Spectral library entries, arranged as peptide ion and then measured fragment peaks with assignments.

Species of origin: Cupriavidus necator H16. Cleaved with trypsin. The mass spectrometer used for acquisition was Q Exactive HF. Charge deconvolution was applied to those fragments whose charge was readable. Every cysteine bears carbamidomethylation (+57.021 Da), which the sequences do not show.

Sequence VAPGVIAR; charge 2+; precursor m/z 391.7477
(112.087 1) (imm. R-NH3)
(114.066 1)
(120.081 2)
(127.087 6) (internal-PG-CO)
(129.103 5)
(130.086 4)
(130.097 1)
(141.103 3) (internal-AP-CO)
(143.118 24) (a2)
(147.113 2)
(149.023 100)
(155.082 24) (internal-PG)
(158.093 2) (y1-NH3)
(167.034 12)
(169.097 1) (internal-AP)
(171.113 11) (b2)
(175.119 12) (y1)
(226.155 1)
(229.130 4) (y2-NH3)
(246.156 4) (y2)
(254.151 9) (internal-PGV)
(270.181 1) (internal-GVI)
(279.158 2)
(339.241 2)
(342.214 2) (y7++)
(359.240 15) (y3)
(367.233 1) (internal-PGVI)
(458.308 11) (y4)
(515.331 51) (y5)
(612.384 41) (y6)
(683.419 3) (y7)
ID confidence: 99%

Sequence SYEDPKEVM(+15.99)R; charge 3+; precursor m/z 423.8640
(101.071 4)
(102.055 7) (imm. E)
(110.060 3)
(110.072 4)
(112.086 3) (imm. R-NH3)
(114.121 2)
(115.087 14)
(119.049 3)
(129.102 82)
(130.086 7)
(136.076 50) (imm. Y)
(141.103 3)
(143.082 5)
(143.118 4)
(147.112 8)
(155.082 4)
(157.133 7)
(158.092 2) (y1-NH3)
(160.076 6)
(169.097 4)
(169.133 3)
(171.113 7)
(173.092 3)
(173.128 3)
(175.119 13) (y1)
(178.087 15)
(185.128 7)
(186.124 8)
(199.108 3)
(201.123 3)
(210.637 9)
(210.661 4)
(214.155 3)
(218.150 4)
(223.108 100) (a2)
(225.097 10)
(225.120 2)
(226.155 11)
(227.067 3)
(238.956 2)
(245.077 2)
(251.104 12) (b2)
(261.156 3)
(265.118 4)
(293.114 3)
(329.192 13)
(339.143 3)
(357.222 6) (y3-CH4SO)
(391.751 5)
(408.138 4) (internal-YED)
(421.220 4) (y3)
(468.247 2)
(486.267 17) (y4-CH4SO)
(522.561 2)
(550.263 10) (y4)
(562.281 3)
(613.323 2)
(614.359 10) (y5-CH4SO)
(678.352 6) (y5)
(711.410 10) (y6-CH4SO)
(727.428 3)
(732.397 3)
(770.196 2)
(775.413 13) (y6)
ID confidence: 99%

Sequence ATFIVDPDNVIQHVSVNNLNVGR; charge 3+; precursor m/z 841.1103
(100.076 4)
(101.072 2) (imm. Q)
(103.055 2)
(110.072 4) (imm. H)
(110.317 1)
(120.081 100) (imm. F)
(121.758 1)
(127.087 2)
(129.103 1)
(145.097 5) (a2)
(155.082 4) (b2-H2O)
(171.113 1)
(173.092 3) (b2)
(175.119 3) (y1)
(185.166 2) (internal-IV-CO)
(186.125 2) (internal-NV-CO)
(191.118 1)
(211.752 5)
(213.087 3) (internal-DP)
(213.159 1) (internal-IV)
(214.119 3) (internal-NV)
(221.128 2) (internal-TF-CO)
(232.141 5) (y2)
(233.165 18) (internal-FI-CO)
(249.098 2)
(249.125 4) (internal-TF)
(261.161 6) (internal-FI)
(272.161 1)
(302.150 41) (b3-H2O)
(320.161 12) (b3)
(327.129 6) (internal-PDN)
(327.202 1) (internal-NVI)
(328.188 1) (internal-IVD)
(362.208 2) (internal-TFI)
(371.400 1)
(398.205 3)
(405.248 3) (a4)
(426.202 8) (internal-PDNV)
(433.243 5) (b4)
(442.156 3) (internal-DPDN)
(445.251 2) (y4)
(511.290 2)
(539.284 2) (internal-PDNVI)
(541.226 5)
(558.341 1) (y5)
(591.238 1)
(613.309 2)
(672.387 2) (y6)
(786.414 4) (y7)
(804.397 3)
(875.467 2)
(972.525 15) (y9)
(1071.599 7) (y10)
(1072.587 2)
(1208.648 12) (y11)
(1336.699 10) (y12)
(1358.281 1)
(1449.781 8) (y13)
(2359.616 1)
(2558.280 2)
ID confidence: 99%

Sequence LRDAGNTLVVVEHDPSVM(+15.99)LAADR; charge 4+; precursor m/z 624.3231
(101.071 29)
(110.072 94) (imm. H)
(115.087 10)
(120.081 16)
(129.103 17)
(136.076 11)
(143.118 9)
(147.113 10)
(157.134 9) (internal-LA-CO)
(158.093 12) (y1-NH3)
(159.077 9)
(166.086 9)
(169.134 13)
(171.077 8)
(171.149 38) (internal-VV-CO)
(175.119 97) (y1)
(185.130 8) (internal-LA)
(187.145 45) (internal-TL-CO)
(199.144 37) (internal-VV)
(211.887 10)
(215.139 8) (internal-TL)
(216.099 14) (internal-NT)
(221.104 8)
(233.133 11)
(249.099 13) (internal-EH-H2O)
(253.093 77) (internal-HD)
(262.085 8)
(267.109 26) (internal-EH)
(290.147 8) (y2)
(301.187 9)
(361.182 32) (y3)
(364.125 13) (internal-EHD-H2O)
(364.688 10) (b7++)
(366.178 9) (internal-VEH)
(382.136 29) (internal-EHD)
(432.220 81) (y4)
(465.245 9) (internal-VVEH)
(481.203 28) (internal-VEHD)
(513.278 10) (b5)
(545.305 74) (y5)
(580.275 34)
(589.305 23)
(627.324 24) (b6)
(628.338 32) (y6-CH4SO)
(679.340 13)
(684.349 12)
(692.338 27) (y6)
(700.374 32) (a7)
(702.390 10)
(710.355 54) (b7-H2O)
(728.368 100) (b7)
(764.359 8)
(813.453 23) (a8)
(841.451 51) (b8)
(911.503 84)
(940.525 30) (b9)
(975.498 60) (y9)
(1004.482 13)
(1026.515 12)
(1039.586 10) (b10)
(1090.513 11) (y10)
(1267.707 9) (b12)
(1519.781 20) (b14)
(1685.867 17) (b16-H2O)
ID confidence: 99%